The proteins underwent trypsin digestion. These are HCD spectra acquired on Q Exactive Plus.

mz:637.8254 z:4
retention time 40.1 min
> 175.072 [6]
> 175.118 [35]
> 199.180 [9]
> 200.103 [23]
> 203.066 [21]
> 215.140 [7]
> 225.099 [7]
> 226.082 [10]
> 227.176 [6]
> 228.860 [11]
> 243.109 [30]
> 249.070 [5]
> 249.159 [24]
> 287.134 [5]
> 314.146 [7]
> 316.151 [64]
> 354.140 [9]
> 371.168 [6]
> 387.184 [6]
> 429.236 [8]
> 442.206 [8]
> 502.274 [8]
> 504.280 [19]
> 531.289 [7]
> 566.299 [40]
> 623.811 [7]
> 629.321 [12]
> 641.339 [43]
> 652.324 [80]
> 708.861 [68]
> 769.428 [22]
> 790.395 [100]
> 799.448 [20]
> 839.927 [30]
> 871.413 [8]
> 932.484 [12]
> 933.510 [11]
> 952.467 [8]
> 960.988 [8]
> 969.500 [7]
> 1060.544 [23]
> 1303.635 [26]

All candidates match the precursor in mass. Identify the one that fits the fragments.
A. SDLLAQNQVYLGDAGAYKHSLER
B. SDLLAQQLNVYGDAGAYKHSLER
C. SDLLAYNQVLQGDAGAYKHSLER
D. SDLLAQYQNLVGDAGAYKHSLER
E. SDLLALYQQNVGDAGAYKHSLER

Candidate A. Matched fragment ions of the b and y series: 19 for A, 15 for B, 15 for C, 15 for D and 14 for E.

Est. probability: 99%
Fragment ions: 175.118 [y1]; 504.280 [y4]; 641.339 [y5]; 769.428 [y6]; 932.484 [y7]; 502.274 [y8^2+]; 1060.544 [y9]; 566.299 [y10^2+]; 623.811 [y11^2+]; 1303.635 [y12]; 652.324 [y12^2+]; 708.861 [y13^2+]; 790.395 [y14^2+]; 839.927 [y15^2+]; 960.988 [y17^2+]; 203.066 [b2]; 316.151 [b3]; 429.236 [b4]; 969.500 [b9]; 287.134 [y2-NH3]; 952.467 [b9-NH3]; 175.072 [a2]; 199.180 [internal LL-CO]; 200.103 [internal AQ]; 225.099 [internal HS]; 227.176 [internal LL]; 243.109 [internal QN]; 314.146 [internal AQN]; 371.168 [internal QNQ]; 442.206 [internal AQNQ]